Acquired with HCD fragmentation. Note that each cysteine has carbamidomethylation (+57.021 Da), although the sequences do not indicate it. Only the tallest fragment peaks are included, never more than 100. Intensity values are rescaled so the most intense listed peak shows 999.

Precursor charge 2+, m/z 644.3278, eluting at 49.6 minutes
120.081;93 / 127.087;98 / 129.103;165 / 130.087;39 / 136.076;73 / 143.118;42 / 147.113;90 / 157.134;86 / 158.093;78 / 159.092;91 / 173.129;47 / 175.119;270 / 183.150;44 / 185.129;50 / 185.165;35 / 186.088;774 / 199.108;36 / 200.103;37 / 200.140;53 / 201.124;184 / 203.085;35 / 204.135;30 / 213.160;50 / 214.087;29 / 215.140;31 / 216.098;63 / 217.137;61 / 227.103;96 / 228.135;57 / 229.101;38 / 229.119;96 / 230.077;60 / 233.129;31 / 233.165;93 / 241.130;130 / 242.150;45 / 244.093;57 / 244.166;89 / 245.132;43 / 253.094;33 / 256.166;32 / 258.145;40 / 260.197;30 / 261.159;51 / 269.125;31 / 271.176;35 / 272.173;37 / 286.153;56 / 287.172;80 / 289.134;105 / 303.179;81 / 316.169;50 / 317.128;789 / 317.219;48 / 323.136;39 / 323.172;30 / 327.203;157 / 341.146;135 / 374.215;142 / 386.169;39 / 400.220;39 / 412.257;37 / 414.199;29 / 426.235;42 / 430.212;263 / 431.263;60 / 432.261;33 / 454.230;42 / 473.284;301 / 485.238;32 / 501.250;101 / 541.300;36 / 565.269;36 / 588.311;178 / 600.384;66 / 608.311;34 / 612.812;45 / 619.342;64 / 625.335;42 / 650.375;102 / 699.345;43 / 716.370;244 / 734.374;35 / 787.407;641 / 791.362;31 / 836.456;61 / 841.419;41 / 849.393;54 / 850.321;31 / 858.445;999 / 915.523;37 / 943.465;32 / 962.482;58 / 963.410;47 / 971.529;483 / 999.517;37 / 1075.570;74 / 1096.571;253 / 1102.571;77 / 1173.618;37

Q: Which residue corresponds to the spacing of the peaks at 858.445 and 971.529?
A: The residue matching the gap of 113.084 is leucine or isoleucine (L/I), residue mass 113.084.

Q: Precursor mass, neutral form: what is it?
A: With 1.00728 as the proton mass, (m/z − 1.00728) × 2 = 1286.641 Da.

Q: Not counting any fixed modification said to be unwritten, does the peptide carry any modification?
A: Reportable modification: yes; carbamylation on the N-terminus.

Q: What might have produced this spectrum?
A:
1) [Carbamyl]-AAMLAAQDVAQR 0.99

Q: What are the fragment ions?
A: 157.134 (int. LA-CO), 158.093 (a2), 175.119 (y1), 185.129 (int. LA), 186.088 (b2), 200.103 (int. AQ), 203.085 (int. AM), 216.098 (int. QD-CO), 217.137 (int. ML-CO), 244.093 (int. QD), 245.132 (int. ML), 256.166 (int. LAA), 286.153 (y2-NH3), 289.134 (a3), 303.179 (y2), 316.169 (int. AML), 317.128 (b3), 374.215 (y3), 386.169 (int. AAQD), 414.199 (int. AQDV), 430.212 (b4), 473.284 (y4), 501.250 (b5), 588.311 (y5), 699.345 (y6-NH3), 716.370 (y6), 787.407 (y7), 841.419 (y8-NH3), 858.445 (y8), 971.529 (y9), 1102.571 (y10)